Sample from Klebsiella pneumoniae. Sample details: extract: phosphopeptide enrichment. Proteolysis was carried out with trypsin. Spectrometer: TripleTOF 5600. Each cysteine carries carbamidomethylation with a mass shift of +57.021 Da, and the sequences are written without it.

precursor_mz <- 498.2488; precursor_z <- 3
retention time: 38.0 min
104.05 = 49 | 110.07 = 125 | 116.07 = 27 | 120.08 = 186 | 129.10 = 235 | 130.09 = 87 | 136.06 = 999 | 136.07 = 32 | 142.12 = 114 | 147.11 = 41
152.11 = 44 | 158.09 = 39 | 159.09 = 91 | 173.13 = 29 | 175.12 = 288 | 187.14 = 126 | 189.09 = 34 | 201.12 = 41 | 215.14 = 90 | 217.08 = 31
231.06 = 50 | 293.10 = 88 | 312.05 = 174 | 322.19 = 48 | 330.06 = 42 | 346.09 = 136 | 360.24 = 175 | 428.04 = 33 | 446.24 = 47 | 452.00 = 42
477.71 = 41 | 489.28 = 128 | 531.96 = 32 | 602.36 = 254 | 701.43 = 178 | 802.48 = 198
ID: LTDDDMTVIEGKR (confident)
Modified residues: none | Theoretical neutral mass: 1491.7239 Da | Matched intensity: 38% | Backbone bonds with an ion: 7 of 12 | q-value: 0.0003 | From protein: CsbD family protein (KPZU09_48270, A0A8D6F1M6) | Taxon: Klebsiella pneumoniae | Measured neutral mass: 1491.725 Da | Residues the ladder does not order: L1-T2, D3-M6, G11-K12
Interpreted peaks: 175.12 (y1+); 360.24 (y3+); 489.28 (y4+); 602.36 (y5+); 701.43 (y6+); 802.48 (y7+); 215.14 (b2+); 158.09 (y1-NH3+); 187.14 (a2+); 346.09 (int. DDD); 104.05 (imm(M))